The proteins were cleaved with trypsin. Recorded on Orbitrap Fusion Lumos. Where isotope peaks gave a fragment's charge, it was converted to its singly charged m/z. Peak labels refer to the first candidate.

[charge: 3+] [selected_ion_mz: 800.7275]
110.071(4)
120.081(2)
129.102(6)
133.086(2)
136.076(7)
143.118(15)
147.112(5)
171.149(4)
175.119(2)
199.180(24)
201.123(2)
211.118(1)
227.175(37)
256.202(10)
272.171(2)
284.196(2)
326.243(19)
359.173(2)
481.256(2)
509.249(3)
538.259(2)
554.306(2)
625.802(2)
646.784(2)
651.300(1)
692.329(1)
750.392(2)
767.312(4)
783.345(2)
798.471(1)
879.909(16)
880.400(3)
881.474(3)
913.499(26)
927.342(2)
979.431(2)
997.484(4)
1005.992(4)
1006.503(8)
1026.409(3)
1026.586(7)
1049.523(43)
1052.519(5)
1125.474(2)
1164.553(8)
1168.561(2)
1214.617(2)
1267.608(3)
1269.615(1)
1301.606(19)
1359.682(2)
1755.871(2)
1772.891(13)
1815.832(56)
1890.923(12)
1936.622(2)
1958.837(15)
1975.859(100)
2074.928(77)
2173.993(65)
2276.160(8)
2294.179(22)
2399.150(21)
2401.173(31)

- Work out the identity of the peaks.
  y1 at 175.12 | y4 at 538.26 | y9 at 1049.52 | y10 at 1164.55 | y11 at 1301.61 | y15++ at 879.91 | y16 at 1815.83 | y17 at 1975.86 | y18 at 2074.93 | y19 at 2173.99 | b2 at 227.18 | b3 at 326.24 | y17-NH3 at 1958.84 | y17-H2O++ at 979.43 | a2 at 199.18 | SI internal at 201.12 | VVC[Carbamidomethyl] internal at 359.17 | immonium H at 110.07 | immonium Y at 136.08

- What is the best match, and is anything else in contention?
  1. LLVVC[Carbamidomethyl]GPC[Carbamidomethyl]SIHDPETALEYAR (high, 99%)

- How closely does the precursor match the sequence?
  Error -0.3 ppm vs. calculated m/z 800.7277.